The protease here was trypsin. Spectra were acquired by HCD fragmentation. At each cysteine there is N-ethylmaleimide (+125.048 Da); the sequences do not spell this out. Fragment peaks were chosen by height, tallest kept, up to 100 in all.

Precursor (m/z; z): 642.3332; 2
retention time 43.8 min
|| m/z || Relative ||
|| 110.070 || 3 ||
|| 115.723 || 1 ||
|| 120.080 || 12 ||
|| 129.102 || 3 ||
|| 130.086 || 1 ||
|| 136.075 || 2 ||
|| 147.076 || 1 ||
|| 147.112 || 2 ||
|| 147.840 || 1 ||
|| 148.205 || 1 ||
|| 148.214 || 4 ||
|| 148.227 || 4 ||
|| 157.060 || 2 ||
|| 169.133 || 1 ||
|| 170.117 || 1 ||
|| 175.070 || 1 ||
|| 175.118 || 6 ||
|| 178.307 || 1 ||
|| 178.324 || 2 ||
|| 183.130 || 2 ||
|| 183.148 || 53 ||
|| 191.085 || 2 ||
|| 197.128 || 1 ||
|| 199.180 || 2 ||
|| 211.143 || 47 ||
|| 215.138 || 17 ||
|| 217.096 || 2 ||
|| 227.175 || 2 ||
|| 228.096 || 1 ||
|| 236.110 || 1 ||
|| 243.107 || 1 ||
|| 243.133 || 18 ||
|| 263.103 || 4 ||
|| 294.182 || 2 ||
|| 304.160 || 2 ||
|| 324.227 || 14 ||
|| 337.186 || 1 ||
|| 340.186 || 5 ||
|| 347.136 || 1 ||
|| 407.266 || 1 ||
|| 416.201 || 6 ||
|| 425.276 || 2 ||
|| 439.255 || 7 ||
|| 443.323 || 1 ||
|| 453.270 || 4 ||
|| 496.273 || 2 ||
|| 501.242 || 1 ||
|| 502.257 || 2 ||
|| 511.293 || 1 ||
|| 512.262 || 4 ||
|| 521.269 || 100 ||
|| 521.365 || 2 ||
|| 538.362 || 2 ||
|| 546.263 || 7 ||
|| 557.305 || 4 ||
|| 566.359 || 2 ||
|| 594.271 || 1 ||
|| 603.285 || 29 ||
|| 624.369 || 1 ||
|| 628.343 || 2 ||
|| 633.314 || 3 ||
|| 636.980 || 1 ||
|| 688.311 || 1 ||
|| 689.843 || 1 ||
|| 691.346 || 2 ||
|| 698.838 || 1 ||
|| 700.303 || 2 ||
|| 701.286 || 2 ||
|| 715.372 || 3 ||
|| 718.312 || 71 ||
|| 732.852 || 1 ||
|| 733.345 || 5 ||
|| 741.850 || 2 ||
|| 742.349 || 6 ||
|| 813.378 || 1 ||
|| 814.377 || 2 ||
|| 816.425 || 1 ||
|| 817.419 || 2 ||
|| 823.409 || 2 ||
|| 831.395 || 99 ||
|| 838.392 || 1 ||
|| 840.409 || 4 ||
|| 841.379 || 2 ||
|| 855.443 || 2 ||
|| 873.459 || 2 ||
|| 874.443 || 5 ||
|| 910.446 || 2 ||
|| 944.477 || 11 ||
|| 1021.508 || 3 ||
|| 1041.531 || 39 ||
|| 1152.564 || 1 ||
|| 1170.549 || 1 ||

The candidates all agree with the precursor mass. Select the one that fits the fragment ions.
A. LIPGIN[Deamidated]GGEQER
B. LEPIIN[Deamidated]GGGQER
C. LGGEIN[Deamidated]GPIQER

Answer: B, LEPIIN[Deamidated]GGGQER.

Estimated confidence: near certain
Marked peaks: y_1 +R at 175.118, y_2 +E at 304.160, y_5 +GGQ at 546.263, y_6 +G at 603.285, y_7 +N[Deamidated] at 718.312, y_8 +I at 831.395, y_8^2 at 416.201, y_9 +I at 944.477, y_10 +P at 1041.531, y_10^2 at 521.269, b_2 +LE at 243.133, b_3 +P at 340.186, b_4 +I at 453.270, b_5 +I at 566.359, y_7-H2O at 700.303, y_7-NH3 at 701.286, y_8-H2O at 813.378, y_10-H2O^2 at 512.262, y_11-H2O at 1152.564, a_2 at 215.138, a_4 at 425.276, a_5 at 538.362, int PI-CO at 183.148, int II-CO at 199.180, int PI at 211.143, int II at 227.175, int GGQ at 243.107, int PII at 324.227, int PIIN[Deamidated] at 439.255, int PIIN[Deamidated]G at 496.273